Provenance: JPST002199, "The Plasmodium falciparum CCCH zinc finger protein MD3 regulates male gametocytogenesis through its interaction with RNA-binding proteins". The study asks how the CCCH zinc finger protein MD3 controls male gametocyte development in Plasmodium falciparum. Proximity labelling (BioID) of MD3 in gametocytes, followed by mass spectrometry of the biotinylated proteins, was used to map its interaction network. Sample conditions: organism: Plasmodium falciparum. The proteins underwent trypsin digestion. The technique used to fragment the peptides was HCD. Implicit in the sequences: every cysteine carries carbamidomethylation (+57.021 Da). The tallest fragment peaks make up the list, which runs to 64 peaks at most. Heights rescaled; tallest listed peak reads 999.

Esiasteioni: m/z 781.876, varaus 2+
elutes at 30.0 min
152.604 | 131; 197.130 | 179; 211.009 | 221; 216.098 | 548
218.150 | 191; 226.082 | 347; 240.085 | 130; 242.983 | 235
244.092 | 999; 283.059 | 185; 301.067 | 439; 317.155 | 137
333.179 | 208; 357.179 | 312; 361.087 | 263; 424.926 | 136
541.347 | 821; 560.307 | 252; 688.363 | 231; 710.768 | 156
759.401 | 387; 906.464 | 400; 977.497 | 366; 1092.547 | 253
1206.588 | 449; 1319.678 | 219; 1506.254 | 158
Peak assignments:
* 216.10 = a_2
* 218.15 = y_2
* 226.08 = b_2-H2O
* 244.09 = b_2
* 333.18 = y_3
* 357.18 = b_3
* 560.31 = y_5
* 688.36 = y_6
* 759.40 = y_7
* 906.46 = y_8
* 977.50 = y_9
* 1092.55 = y_10
* 1206.59 = y_11
* 1319.68 = y_12
Candidate sequences:
  NELNDAFAQNLDAK - firm
Molecular formula: C66H103N19O25 | Matched intensity: 62% | Bond coverage: 10 of 13 | Measured neutral mass: 1561.737 Da